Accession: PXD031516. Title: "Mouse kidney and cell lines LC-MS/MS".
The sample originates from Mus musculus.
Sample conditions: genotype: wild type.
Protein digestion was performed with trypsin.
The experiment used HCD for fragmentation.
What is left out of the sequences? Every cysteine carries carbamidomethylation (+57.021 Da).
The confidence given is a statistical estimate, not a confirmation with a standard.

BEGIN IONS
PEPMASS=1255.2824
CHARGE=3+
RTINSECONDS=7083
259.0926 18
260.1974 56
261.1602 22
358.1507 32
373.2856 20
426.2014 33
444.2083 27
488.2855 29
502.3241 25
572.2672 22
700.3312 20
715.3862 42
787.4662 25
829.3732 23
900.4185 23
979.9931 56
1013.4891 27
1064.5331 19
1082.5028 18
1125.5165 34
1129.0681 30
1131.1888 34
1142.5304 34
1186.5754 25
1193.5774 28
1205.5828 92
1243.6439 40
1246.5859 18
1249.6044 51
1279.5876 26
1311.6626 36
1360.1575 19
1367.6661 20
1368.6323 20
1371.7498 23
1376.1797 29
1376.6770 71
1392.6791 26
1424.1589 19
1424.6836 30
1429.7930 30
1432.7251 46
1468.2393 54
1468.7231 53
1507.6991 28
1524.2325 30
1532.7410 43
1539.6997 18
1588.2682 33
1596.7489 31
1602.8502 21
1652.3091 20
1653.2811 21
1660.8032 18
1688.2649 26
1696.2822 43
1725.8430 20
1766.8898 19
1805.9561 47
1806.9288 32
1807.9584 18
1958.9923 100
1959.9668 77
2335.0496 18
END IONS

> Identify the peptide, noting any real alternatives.
GEKEQQEAIEHIDEVQNEIDRLNEQASEEILK
Assignment confidence: 99%

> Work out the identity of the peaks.
260.1974	y2
373.2856	y3
502.3241	y4
1429.7930	y12
715.3862	y12^2
1064.5331	y18^2
1129.0681	y19^2
1186.5754	y20^2
1311.6626	y22^2
1376.1797	y23^2
1432.7251	y24^2
1468.2393	y25^2
1532.7410	y26^2
1660.8032	y28^2
444.2083	b4
572.2672	b5
700.3312	b6
829.3732	b7
900.4185	b8
1013.4891	b9
1142.5304	b10
1279.5876	b11
1392.6791	b12
1507.6991	b13
2335.0496	b20
1424.1589	b24^2
1696.2822	b29^2
1367.6661	y23-NH3^2
1524.2325	y26-NH3^2
1588.2682	y27-NH3^2
1652.3091	y28-NH3^2
426.2014	b4-H2O
1125.5165	b10-NH3
1249.6044	p-NH3^3
259.0926	internal EE
1376.6770	y23^2 isotope

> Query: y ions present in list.
y2, y3, y4, y12, y18, y19, y20, y22, y23, y24, y25, y26 and y28.

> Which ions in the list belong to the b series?
b4, b5, b6, b7, b8, b9, b10, b11, b12, b13, b20, b24 and b29.